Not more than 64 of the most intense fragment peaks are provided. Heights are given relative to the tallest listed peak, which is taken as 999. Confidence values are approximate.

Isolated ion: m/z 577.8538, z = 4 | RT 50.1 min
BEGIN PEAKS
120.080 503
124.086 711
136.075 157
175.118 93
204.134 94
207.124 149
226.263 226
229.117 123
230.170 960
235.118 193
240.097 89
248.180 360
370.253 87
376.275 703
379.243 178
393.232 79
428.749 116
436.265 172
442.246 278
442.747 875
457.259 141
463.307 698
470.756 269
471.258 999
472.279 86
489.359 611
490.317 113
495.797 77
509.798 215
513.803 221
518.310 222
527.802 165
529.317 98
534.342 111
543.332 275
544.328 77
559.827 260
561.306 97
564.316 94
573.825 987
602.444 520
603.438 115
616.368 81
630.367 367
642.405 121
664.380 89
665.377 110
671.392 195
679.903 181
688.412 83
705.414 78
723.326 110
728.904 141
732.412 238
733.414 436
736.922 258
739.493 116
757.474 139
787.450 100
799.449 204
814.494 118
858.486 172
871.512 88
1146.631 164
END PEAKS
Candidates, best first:
- (+229.16)-RVLSGEFQIVNPHLLK(+229.16)	0.99
Monoisotopic mass: 2307.3833 Da | Precursor error: +1.2 ppm | Explained intensity: 38% | Bonds covered: 10 of 15 | Source protein: Ribonucleoside-diphosphate reductase large subunit (RRM1, P23921) | Species: Homo sapiens
Labelled peaks: 573.83 (b8++), 230.17 (whole tag), 376.28 (y1), 489.36 (y2), 602.44 (y3), 120.08 (imm. F), 630.37 (b9++), 736.92 (b11++), 509.80 (b7++), 671.39 (b10-NH3++), 679.90 (b10++), 436.27 (b6++), 1146.63 (b8), 739.49 (y4), 871.51 (b6), 370.25 (y4++)

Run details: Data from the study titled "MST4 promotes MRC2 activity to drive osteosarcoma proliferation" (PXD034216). The sample was sourced from Homo sapiens. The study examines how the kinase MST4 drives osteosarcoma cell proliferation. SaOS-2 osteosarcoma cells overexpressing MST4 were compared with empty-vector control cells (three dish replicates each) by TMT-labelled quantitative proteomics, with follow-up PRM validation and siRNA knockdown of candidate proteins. The proteins had been digested by trypsin. Spectra from Orbitrap Fusion, fragmentation method HCD.